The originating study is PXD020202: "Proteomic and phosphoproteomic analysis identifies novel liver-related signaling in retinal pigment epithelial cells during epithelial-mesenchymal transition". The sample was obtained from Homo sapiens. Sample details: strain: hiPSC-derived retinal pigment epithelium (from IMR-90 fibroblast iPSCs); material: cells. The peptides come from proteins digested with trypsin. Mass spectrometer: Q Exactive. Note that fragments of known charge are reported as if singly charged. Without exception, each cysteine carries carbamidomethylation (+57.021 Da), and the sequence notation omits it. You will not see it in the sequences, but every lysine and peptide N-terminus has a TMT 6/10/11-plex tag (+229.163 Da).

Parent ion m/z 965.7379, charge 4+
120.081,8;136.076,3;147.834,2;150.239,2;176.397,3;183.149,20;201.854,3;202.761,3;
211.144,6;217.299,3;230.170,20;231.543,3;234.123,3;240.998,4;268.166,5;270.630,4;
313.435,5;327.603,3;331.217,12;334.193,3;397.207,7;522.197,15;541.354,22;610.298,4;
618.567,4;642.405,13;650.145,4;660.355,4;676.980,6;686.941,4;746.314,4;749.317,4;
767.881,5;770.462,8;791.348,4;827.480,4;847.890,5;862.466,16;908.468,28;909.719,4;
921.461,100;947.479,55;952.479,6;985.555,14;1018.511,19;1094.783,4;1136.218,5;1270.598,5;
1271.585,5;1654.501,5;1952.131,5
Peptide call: TPITQGTGVNFPIGEIPSQPYYHDMNSGVNLQR
How sure: 90%
Competing matches: n/a
Molecular formula: C168[13C]4H264N45[15N]O53S | Share of listed intensity explained: 28% | Cleavages seen: 8 of 32 | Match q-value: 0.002 | Protein match: Nuclear factor 1 B-type (NFIB, O00712) | Measured neutral mass: 3858.922 Da | Order not shown by the fragments: P2-I3, T7-G8, V9-Y22, H23-D24, M25-R33
Peak labels:
1018.511,y9
1270.598,y11
331.217,b1
541.354,b3
642.405,b4
770.462,b5
827.480,b6
985.555,b8
268.166,internal-PIG
397.207,internal-PIGE
120.081,immonium F
136.076,immonium Y
230.170,tag ion